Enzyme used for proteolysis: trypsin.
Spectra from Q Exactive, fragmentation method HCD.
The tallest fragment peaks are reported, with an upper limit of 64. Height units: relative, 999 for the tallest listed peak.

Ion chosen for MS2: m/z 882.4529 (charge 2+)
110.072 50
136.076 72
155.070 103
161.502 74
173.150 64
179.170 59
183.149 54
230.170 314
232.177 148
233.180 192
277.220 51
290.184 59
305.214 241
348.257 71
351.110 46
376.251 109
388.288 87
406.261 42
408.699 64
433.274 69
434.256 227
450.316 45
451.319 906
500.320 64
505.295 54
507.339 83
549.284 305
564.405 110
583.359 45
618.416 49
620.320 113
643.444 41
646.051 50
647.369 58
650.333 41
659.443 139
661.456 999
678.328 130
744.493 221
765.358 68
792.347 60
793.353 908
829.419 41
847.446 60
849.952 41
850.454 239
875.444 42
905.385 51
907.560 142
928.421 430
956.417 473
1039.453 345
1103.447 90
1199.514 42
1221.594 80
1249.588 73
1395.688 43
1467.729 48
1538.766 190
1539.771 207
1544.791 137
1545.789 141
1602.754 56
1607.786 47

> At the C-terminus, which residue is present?
K, lysine.

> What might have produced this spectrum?
1. (+304.21)-EDEDYM(+15.99)PIK(+304.21) (prob. 99%)

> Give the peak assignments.
136.076: immonium Y
305.214: whole tag
406.261: a1
434.256: b1
451.319: y1
549.284: b2
564.405: y2
643.444: y3-H2O
650.333: a3
661.456: y3
678.328: b3
744.493: y4-CH4SO
765.358: a4
793.353: b4
850.454: precursor-CH4SO^2
907.560: y5-CH4SO
928.421: a5
956.417: b5
1039.453: b6-CH4SO
1103.447: b6
1249.588: b8-CH4SO

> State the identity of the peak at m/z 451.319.
m/z 451.319, ion y1, the last residue (K), charge 1+.